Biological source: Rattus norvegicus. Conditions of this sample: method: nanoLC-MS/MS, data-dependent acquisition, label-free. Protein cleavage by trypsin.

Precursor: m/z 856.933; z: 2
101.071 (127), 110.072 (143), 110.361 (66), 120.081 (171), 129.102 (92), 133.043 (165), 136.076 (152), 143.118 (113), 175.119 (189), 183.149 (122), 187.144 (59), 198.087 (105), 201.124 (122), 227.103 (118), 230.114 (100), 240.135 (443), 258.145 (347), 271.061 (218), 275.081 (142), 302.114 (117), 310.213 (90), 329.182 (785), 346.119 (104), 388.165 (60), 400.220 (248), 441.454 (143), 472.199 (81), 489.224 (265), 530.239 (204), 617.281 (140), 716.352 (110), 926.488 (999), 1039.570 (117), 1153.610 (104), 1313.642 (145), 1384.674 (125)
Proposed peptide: [+43.0058]-TIAAC[+57.0215]NLPIVQGPC[+57.0215]R
Match confidence: 90%
Modifications: carbamylation on the N-terminus, carbamidomethylation on C5 and carbamidomethylation on C14
Chemical formula: C71H121N23O22S2
Protein: Protein AMBP (Ambp, Q64240)
Protein positions: 282-296
Protein's organism: Rattus norvegicus
Neutral mass: 1711.851 Da
Peak assignments:
101.071 (127) "imm. Q", 110.072 (143) "n/a", 110.361 (66) "n/a", 120.081 (171) "n/a", 129.102 (92) "n/a", 133.043 (165) "imm. C(cam)", 136.076 (152) "n/a", 143.118 (113) "n/a", 175.119 (189) "y1", 183.149 (122) "n/a", 187.144 (59) "n/a", 198.087 (105) "n/a", 201.124 (122) "n/a", 227.103 (118) "n/a", 230.114 (100) "n/a", 240.135 (443) "b2-H2O", 258.145 (347) "b2", 271.061 (218) "n/a", 275.081 (142) "internal-C[+57.0215]N", 302.114 (117) "n/a", 310.213 (90) "internal-PIV", 329.182 (785) "b3", 346.119 (104) "internal-AC[+57.0215]N", 388.165 (60) "internal-C[+57.0215]NL", 400.220 (248) "b4", 441.454 (143) "n/a", 472.199 (81) "y4-NH3", 489.224 (265) "y4", 530.239 (204) "n/a", 617.281 (140) "y5", 716.352 (110) "y6", 926.488 (999) "y8", 1039.570 (117) "y9", 1153.610 (104) "y10", 1313.642 (145) "y11", 1384.674 (125) "y12"